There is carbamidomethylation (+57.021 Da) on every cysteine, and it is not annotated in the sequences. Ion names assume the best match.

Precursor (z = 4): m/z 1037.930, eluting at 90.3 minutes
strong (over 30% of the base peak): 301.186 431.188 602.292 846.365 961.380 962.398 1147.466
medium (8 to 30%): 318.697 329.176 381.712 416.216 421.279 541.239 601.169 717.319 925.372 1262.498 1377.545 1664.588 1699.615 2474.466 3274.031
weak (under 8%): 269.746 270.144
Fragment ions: 301.186 (y3); 416.216 (y4); 602.292 (y5); 717.319 (y6); 846.365 (y7); 961.380 (y8); 1147.466 (y9); 1262.498 (y10); 1377.545 (y11); 1664.588 (y14); 431.188 (b4); 925.372 (b8-NH3); 270.144 (int PAT)
Assignment: NTNTPNNWDTAFGHPQAYQGPATGDDDDWDEDWDGPK picked at isotope +1
Confidence: probable, 85%
Formula: C179H239N49O67 | Calculated monoisotopic mass: 4146.6801 Da | Protein's organism: Homo sapiens | Observed mass: 4147.691 Da (M+1 peak)

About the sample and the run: This one is from Homo sapiens. The proteins were cleaved with trypsin. The method of fragmentation was HCD.